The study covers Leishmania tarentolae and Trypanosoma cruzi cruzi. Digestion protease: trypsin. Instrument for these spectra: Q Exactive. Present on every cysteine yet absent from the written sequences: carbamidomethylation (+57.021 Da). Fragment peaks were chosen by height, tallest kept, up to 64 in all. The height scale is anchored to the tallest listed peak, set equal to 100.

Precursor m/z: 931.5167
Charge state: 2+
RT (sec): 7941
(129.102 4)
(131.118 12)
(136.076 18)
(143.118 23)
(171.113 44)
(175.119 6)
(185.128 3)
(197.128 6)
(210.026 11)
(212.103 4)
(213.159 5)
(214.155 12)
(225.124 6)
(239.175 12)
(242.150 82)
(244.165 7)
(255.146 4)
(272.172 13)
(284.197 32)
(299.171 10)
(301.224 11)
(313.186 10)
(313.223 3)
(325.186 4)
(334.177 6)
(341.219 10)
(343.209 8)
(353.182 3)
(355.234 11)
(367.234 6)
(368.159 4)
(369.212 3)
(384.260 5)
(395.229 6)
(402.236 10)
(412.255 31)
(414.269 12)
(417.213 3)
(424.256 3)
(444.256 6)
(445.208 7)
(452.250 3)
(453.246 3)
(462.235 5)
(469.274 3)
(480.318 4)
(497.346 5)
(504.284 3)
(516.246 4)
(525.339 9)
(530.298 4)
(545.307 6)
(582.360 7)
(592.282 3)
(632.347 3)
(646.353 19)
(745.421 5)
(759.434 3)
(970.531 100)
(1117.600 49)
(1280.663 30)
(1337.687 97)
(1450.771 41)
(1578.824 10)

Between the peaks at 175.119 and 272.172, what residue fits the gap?
Here the gap is 97.053, a match for proline (P) with its residue mass of 97.053.

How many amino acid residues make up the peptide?
The peptide has 17 residues.

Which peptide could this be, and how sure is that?
AVIQLGYFPNITTTAPR 99%

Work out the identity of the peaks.
y1+ at 175.119 | y2+ at 272.172 | y3+ at 343.209 | y4+ at 444.256 | y5+ at 545.307 | y6+ at 646.353 | y7+ at 759.434 | y9+ at 970.531 | y10+ at 1117.600 | y11+ at 1280.663 | y12+ at 1337.687 | y13+ at 1450.771 | y14+ at 1578.824 | b2+ at 171.113 | b3+ at 284.197 | b4+ at 412.255 | b5+ at 525.339 | b6+ at 582.360 | b7+ at 745.421 | y2-NH3+ at 255.146 | b4-NH3+ at 395.229 | a2+ at 143.118 | a4+ at 384.260 | a5+ at 497.346 | internal PN at 212.103 | internal VI at 213.159 | internal IQ-CO at 214.155 | internal IQ at 242.150 | internal QLG at 299.171 | internal PNI at 325.186 | internal LGY at 334.177 | internal VIQ at 341.219 | internal IQL at 355.234 | internal GYF at 368.159 | internal QLGY at 462.235 | immonium Y at 136.076

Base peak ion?
The ion at m/z 970.531 is y9+, corresponding to the last 9 residues (PNITTTAPR), charge 1+.

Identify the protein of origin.
Large ribosomal subunit protein uL29m (LtaPh_0402500, A0A640K7U3, Leishmania tarentolae), residues 294 to 310.